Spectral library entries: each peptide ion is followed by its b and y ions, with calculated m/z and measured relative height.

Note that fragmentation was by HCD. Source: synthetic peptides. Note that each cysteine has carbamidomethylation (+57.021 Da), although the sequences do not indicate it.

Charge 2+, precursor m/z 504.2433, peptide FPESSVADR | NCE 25
175.119 / 5 <y1>
245.128 / 11 <b2>
290.146 / 1 <y2>
361.183 / 6 <y3>
374.171 / 6 <b3>
430.709 / 100 <y8 2+>
460.251 / 3 <y4>
461.203 / 2 <b4>
547.283 / 7 <y5>
634.315 / 21 <y6>
763.358 / 29 <y7>
833.368 / 2 <b8>
860.411 / 10 <y8>

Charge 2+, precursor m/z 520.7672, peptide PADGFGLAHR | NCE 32
169.097 / 50 <b2>
175.119 / 27 <y1>
284.124 / 39 <b3>
312.178 / 10 <y2>
341.146 / 17 <b4>
350.698 / 3 <y6 2+>
379.209 / 8 <y7 2+>
383.215 / 21 <y3>
436.722 / 12 <y8 2+>
472.241 / 14 <y9 2+>
488.214 / 6 <b5>
496.299 / 11 <y4>
545.235 / 1 <b6>
553.320 / 60 <y5>
658.320 / 2 <b7>
700.389 / 21 <y6>
729.357 / 1 <b8>
757.410 / 61 <y7>
866.416 / 3 <b9>
872.437 / 100 <y8>
943.474 / 70 <y9>

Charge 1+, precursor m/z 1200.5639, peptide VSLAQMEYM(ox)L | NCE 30
187.108 / 11 <b2>
279.137 / 100 <y2>
300.192 / 39 <b3>
371.229 / 65 <b4>
442.201 / 97 <y3>
499.287 / 58 <b5>
630.328 / 49 <b6>
702.284 / 25 <y5>
759.371 / 34 <b7>
830.342 / 14 <y6>

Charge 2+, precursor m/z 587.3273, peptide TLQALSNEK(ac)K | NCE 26
147.113 / 10 <y1>
215.139 / 43 <b2>
317.218 / 14 <y2>
324.172 / 2 <y5 2+>
343.198 / 28 <b3>
380.714 / 6 <y6 2+>
414.235 / 25 <b4>
446.261 / 7 <y3>
480.261 / 40 <y8 2+>
527.319 / 8 <b5>
536.803 / 7 <y9 2+>
560.304 / 19 <y4>
614.351 / 2 <b6>
647.336 / 80 <y5>
760.420 / 57 <y6>
831.457 / 100 <y7>
857.436 / 1 <b8>
959.516 / 74 <y8>
1027.542 / 2 <b9>
1072.600 / 1 <y9>

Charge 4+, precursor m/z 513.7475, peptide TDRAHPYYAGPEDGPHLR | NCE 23
175.119 / 2 <y1>
213.135 / 2 <y3 2+>
261.661 / 7 <y4 2+>
288.203 / 2 <y2>
290.172 / 60 <y5 2+>
291.143 / 5 <b5 2+>
339.670 / 3 <b6 2+>
347.685 / 18 <y6 2+>
421.201 / 13 <b7 2+>
425.262 / 2 <y3>
460.733 / 9 <y8 2+>
489.244 / 21 <y9 2+>
491.237 / 100 <y13 3+>
502.733 / 18 <b8 2+>
522.315 / 5 <y4>
524.762 / 14 <y10 2+>
538.251 / 7 <b9 2+>
566.762 / 21 <b10 2+>
579.336 / 6 <y5>
581.279 / 71 <b5>
588.929 / 2 <b16 3+>
606.294 / 29 <y11 2+>
679.810 / 10 <b12 2+>
687.826 / 5 <y12 2+>
694.363 / 7 <y6>
736.352 / 6 <y13 2+>
737.323 / 41 <b13 2+>
765.834 / 2 <b14 2+>

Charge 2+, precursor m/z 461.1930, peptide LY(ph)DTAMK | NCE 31
147.113 / 58 <y1>
278.153 / 41 <y2>
349.190 / 17 <y3>
357.121 / 35 <b2>
450.238 / 31 <y4>
472.148 / 28 <b3>
565.265 / 49 <y5>
573.196 / 21 <b4>
644.233 / 14 <b5>
808.295 / 100 <y6>